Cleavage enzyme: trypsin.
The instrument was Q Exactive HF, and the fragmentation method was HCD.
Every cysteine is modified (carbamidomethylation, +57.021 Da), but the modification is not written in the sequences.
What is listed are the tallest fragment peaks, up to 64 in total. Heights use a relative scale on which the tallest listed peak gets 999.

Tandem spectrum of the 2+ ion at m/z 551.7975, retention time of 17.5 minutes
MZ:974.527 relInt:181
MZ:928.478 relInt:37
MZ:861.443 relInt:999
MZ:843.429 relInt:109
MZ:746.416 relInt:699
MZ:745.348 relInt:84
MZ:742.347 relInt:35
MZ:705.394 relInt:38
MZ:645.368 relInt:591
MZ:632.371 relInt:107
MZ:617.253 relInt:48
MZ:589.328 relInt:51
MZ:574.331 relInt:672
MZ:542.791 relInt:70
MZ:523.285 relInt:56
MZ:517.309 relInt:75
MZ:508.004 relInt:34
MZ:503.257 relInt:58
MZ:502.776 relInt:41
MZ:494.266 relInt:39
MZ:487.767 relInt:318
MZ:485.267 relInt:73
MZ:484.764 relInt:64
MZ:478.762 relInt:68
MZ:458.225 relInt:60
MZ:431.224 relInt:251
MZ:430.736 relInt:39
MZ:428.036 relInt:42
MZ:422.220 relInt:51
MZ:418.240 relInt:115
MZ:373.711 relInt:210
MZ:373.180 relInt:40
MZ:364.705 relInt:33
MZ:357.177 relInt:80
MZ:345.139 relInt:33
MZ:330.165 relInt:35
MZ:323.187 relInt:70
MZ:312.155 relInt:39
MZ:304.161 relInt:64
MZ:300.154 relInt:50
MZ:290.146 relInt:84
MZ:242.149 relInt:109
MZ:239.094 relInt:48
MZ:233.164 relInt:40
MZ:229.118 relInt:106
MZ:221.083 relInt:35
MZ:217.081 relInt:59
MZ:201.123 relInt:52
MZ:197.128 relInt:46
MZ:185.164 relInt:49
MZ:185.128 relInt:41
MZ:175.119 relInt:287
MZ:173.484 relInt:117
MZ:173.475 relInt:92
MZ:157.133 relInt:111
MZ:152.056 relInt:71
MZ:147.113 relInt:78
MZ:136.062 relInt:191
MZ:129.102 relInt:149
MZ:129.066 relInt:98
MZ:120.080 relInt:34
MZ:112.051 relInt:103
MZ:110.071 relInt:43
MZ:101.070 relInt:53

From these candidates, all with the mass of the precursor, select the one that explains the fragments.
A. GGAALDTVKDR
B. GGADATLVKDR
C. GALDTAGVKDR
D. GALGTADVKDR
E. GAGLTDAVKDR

Option: C; peptide: GALDTAGVKDR. Matched b and y fragment ions: 6 for A, 6 for B, 19 for C, 12 for D and 9 for E.

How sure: 0.99
Annotated peaks: 175.119 -> y1 +R, 290.146 -> y2 +D, 418.240 -> y3 +K, 517.309 -> y4 +V, 574.331 -> y5 +G, 645.368 -> y6 +A, 323.187 -> y6++, 746.416 -> y7 +T, 373.711 -> y7++, 861.443 -> y8 +D, 431.224 -> y8++, 974.527 -> y9 +L, 487.767 -> y9++, 523.285 -> y10++ +A, 129.066 -> b2 +GA, 242.149 -> b3 +L, 357.177 -> b4 +D, 458.225 -> b5 +T, 928.478 -> b10, 364.705 -> y7-H2O++, 843.429 -> y8-H2O, 422.220 -> y8-H2O++, 478.762 -> y9-H2O++, 101.070 -> a2, 542.791 -> parent-H2O++, 157.133 -> internal AL-CO, 185.128 -> internal AL, 201.123 -> internal LD-CO, 217.081 -> internal DT, 229.118 -> internal LD, 300.154 -> internal ALD, 312.155 -> internal LDT-H2O, 330.165 -> internal LDT, 345.139 -> internal DTAG